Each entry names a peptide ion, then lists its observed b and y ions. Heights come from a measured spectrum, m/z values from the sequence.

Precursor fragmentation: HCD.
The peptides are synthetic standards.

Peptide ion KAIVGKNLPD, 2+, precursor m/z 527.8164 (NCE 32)
134.045 16 y1
200.139 14 b2
231.098 100 y2
313.223 9 b3
344.182 8 y3
356.229 3 b7^2
412.292 11 b4
412.771 3 b8^2
461.298 7 b9^2
469.313 4 b5
597.408 7 b6
643.341 21 y6
742.409 19 y7
824.535 35 b8
855.493 13 y8
926.531 14 y9

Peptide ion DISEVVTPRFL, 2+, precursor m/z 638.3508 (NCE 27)
229.118 27 b2
279.170 1 y2
316.150 26 b3
416.258 2 y7^2
435.271 1 y3
445.193 25 b4
524.295 2 y9^2
532.324 44 y4
544.261 22 b5
633.372 66 y5
643.330 5 b6
732.440 100 y6
744.377 3 b7
831.509 44 y7
960.551 14 y8
1047.583 39 y9

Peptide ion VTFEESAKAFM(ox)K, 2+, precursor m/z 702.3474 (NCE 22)
147.113 12 y1
201.123 14 b2
294.148 9 y2
441.217 7 y3
477.234 9 b4
512.254 16 y4
528.755 10 y9^2
602.289 100 y10^2
606.277 4 b5
640.349 14 y5
652.813 47 y11^2
711.386 7 y6
764.346 6 b7
798.418 25 y7
892.441 4 b8
927.460 25 y8
963.478 10 b9
1056.503 19 y9
1110.547 5 b10
1203.571 16 y10
1257.582 10 b11

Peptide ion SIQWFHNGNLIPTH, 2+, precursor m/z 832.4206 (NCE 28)
156.077 63 y1
201.123 8 b2
257.124 9 y2
329.182 12 b3
354.177 100 y3
467.261 6 y4
515.261 6 b4
599.294 3 b10^2
668.333 3 y11^2
732.363 6 y12^2
751.410 3 y7
799.389 6 b6
865.453 3 y8
913.432 5 b7
1002.512 7 y9
1084.496 8 b9
1149.580 5 y10
1197.580 24 b10
1310.664 52 b11
1335.659 5 y11
1508.765 6 b13